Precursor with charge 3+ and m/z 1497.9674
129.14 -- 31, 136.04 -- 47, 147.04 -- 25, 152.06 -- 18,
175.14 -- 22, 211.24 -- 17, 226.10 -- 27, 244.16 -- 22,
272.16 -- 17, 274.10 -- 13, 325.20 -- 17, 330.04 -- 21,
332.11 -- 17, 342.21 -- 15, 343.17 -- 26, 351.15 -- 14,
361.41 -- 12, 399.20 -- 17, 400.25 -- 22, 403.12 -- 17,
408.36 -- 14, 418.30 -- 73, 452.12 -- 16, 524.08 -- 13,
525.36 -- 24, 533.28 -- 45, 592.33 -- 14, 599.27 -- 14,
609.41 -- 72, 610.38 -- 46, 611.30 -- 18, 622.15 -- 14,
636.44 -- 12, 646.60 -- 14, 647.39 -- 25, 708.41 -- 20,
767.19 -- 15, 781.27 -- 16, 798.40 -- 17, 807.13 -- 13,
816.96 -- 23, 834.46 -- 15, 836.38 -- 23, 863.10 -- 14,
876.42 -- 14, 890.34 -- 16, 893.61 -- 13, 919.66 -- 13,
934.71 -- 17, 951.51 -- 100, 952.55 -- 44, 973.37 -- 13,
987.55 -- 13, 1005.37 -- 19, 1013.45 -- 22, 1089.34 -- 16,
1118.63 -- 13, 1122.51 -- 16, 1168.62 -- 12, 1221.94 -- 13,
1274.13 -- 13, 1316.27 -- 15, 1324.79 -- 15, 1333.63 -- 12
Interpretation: unidentified
Precursor neutral mass: 4490.880 Da

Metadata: The material is from Mus musculus. Instrument used: Orbitrap Fusion Lumos. Low-resolution MS/MS; allow 0.5 m/z on fragment masses.